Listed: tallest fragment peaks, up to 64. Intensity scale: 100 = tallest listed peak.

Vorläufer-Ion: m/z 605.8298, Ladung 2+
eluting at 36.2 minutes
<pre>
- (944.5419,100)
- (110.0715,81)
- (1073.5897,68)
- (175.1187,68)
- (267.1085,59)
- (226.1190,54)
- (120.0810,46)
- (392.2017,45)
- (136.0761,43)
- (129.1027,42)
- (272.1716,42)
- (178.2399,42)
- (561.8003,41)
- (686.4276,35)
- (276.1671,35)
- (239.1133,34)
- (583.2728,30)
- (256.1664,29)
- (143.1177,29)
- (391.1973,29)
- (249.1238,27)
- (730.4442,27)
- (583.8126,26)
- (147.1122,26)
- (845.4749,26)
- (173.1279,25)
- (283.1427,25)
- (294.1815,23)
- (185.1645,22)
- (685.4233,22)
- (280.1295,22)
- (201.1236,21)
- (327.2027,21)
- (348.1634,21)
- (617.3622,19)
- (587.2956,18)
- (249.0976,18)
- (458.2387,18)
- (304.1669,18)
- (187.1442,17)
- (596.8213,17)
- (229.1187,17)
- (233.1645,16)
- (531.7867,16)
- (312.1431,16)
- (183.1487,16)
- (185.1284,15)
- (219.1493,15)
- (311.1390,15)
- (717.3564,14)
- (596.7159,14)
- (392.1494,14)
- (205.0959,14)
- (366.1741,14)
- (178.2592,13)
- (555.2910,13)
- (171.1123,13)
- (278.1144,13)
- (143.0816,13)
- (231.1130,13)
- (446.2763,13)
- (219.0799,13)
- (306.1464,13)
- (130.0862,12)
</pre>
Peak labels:
Imm-H: 110.07
y1: 175.12
a2: 239.11
b2-H2O: 249.10
b2: 267.11
y2: 276.17
b3-H2O: 348.16
b3: 366.17
prec-H2O^2+: 596.82
y5: 617.36
y6: 730.44
y7: 845.47
y8: 944.54
y9: 1073.59
Best hit: HEVDILVETR
Confidence in the match: fairly confident, 90%
Chemical formula: C52H87N15O18
Theoretical neutral mass: 1209.6354 Da
Precursor error: +8.0 ppm
Explained intensity: 34%
Cleavages seen: 7 of 9
Residues the ladder does not order: L6-E8

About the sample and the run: Sample from Moorella thermoacetica ATCC 39073. Proteins extracted with 1% SDS and 8 M urea, sonicated, trypsin digested, C18 spin column cleanup; EASY-nano-LC 1200 coupled to Orbitrap Fusion Lumos, DDA, label-free. Experimental condition: strain: ATCC 39073. The sample was digested using trypsin. Mass spectrometer Orbitrap Fusion Lumos, fragmentation HCD.